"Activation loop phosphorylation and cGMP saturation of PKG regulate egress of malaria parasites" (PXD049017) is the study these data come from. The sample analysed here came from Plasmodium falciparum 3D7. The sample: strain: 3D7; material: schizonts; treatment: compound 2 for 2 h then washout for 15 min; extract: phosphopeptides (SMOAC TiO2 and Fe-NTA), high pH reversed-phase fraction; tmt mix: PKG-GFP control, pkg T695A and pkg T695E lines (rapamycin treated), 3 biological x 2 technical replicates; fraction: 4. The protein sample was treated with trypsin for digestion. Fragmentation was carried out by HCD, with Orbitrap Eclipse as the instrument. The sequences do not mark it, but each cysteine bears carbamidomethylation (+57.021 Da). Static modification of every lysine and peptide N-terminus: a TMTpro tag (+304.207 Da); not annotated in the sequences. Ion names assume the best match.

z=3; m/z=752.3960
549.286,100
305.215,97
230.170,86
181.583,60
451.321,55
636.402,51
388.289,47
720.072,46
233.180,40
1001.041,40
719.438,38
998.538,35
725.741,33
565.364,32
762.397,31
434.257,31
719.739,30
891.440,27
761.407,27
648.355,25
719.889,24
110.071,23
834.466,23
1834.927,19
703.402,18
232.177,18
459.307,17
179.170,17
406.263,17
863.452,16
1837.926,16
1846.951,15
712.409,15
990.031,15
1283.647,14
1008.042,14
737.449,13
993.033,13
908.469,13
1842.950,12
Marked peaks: b2 at 549.29; cleaved tag at 305.22; y1 at 451.32; y3 at 636.40; prec-H3PO4^3+ isotope at 720.07; y4-H3PO4 at 719.44; y2 at 565.36; b4 at 762.40; b1 at 434.26; prec-H3PO4^3+ at 719.74; b5 at 891.44; b8-H3PO4^2+ at 761.41; b3 at 648.36; b7^2+ at 719.89; y5-H3PO4 at 834.47; a1 at 406.26
Top hit: EDVNEKDT(ph)ANK - near certain, 99%
Formula: C74[13C]21H159N18[15N]6O35P
Precursor error: -0.1 ppm
Backbone bonds with an ion: 9 of 10
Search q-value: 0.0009
Protein match: Mature parasite-infected erythrocyte surface antigen (PF3D7_0500800, Q8I492)
Protein's organism: Plasmodium falciparum
Precursor neutral mass: 2254.166 Da